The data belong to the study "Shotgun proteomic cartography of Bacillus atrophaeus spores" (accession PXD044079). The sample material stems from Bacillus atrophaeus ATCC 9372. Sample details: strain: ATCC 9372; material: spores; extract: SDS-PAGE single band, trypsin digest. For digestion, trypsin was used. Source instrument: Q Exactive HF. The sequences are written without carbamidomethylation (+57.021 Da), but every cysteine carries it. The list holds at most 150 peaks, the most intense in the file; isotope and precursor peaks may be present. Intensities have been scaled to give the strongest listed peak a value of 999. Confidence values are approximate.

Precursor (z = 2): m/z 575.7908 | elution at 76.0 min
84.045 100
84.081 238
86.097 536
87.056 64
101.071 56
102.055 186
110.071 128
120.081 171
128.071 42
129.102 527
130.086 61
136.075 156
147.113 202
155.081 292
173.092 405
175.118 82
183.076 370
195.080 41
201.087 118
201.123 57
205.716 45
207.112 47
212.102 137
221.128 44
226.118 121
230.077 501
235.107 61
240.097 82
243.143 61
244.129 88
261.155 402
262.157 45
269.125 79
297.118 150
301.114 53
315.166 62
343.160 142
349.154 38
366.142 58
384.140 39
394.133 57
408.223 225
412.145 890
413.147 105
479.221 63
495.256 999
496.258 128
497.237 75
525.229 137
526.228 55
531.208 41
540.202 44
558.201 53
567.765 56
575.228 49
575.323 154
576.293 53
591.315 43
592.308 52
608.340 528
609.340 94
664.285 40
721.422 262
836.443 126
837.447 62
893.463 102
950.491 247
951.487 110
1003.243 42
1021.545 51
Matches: {"EAGGDLISFNK": "99%"}
PTMs: none | Molecular formula: C50H79N13O18 | Share of listed intensity explained: 80% | Source protein: Dipeptide ABC transporter (Dipeptide-binding lipoprotein) (BATR1942_04165, A0ABM5LVM4) | Position in protein: 356-366 | Taxon: Bacillus atrophaeus | Observed mass: 1149.567 Da | Stretches of unproven order: E1-A2
Fragment ions:
84.045 → E-H2O immonium
84.081 → K-NH3 immonium
86.097 → L/I immonium
87.056 → N immonium
102.055 → a1
120.081 → F immonium
129.102 → y1-H2O
130.086 → y1-NH3
147.113 → y1
173.092 → a2
183.076 → b2-H2O
201.087 → b2
201.123 → internal IS
207.112 → internal SF-CO
230.077 → internal GGD
235.107 → internal SF
240.097 → b3-H2O
243.143 → y2-H2O
244.129 → y2-NH3
261.155 → y2
262.157 → y2 isotope
297.118 → b4-H2O
301.114 → internal AGGD
343.160 → internal GGDL
408.223 → y3
412.145 → b5-H2O
413.147 → b5-H2O isotope
495.256 → y4
496.258 → y4 isotope
525.229 → b6-H2O
526.228 → b6-H2O isotope
591.315 → y5-NH3
608.340 → y5
609.340 → y5 isotope
721.422 → y6
836.443 → y7
837.447 → y7 isotope
893.463 → y8
950.491 → y9
951.487 → y9 isotope